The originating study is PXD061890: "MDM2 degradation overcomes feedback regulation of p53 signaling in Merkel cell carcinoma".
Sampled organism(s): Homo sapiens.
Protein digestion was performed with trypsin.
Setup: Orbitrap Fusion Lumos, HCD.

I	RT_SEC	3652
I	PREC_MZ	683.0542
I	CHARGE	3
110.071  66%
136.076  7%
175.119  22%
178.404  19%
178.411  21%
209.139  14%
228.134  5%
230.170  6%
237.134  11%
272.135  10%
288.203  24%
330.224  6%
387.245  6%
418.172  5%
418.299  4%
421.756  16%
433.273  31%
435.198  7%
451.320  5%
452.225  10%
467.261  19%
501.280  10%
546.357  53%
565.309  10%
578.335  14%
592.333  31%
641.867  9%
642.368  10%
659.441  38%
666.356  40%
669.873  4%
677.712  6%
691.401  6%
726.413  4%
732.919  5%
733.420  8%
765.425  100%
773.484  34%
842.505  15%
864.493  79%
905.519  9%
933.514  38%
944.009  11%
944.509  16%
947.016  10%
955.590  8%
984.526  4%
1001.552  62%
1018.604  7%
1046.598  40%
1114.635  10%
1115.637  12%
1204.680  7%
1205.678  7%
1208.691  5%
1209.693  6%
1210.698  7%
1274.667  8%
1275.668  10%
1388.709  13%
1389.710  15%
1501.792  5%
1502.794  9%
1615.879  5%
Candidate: [+304.2071]-QLLNC[+57.0215]LHVVTLYNR
Match confidence: very high, 99%
Monoisotopic mass: 2046.1369 Da
Precursor mass error: +1.9 ppm
Share of listed intensity explained: 76%
Bonds covered: 12 of 13
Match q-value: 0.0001
Taxon: Homo sapiens
Residues the ladder does not order: Y12-N13
Peak identities:
175.119 y1
452.225 y3
565.309 y4
666.356 y5
765.425 y6
864.493 y7
1001.552 y8
501.280 y8^2+
1114.635 y9
1274.667 y10
1388.709 y11
1501.792 y12
433.273 b1
546.357 b2
659.441 b3
773.484 b4
933.514 b5
1046.598 b6
592.333 b7^2+
641.867 b8^2+
691.401 b9^2+
272.135 y2-17
435.198 y3-17
984.526 y8-17
732.919 b10-18^2+
905.519 a5
1018.604 a6
209.139 int HV-28
228.134 int LN
237.134 int HV
110.071 imm(H)
136.076 imm(Y)
642.368 b8^2+ isotope
733.420 b10-18^2+ isotope
1115.637 y9 isotope
1275.668 y10 isotope
1389.710 y11 isotope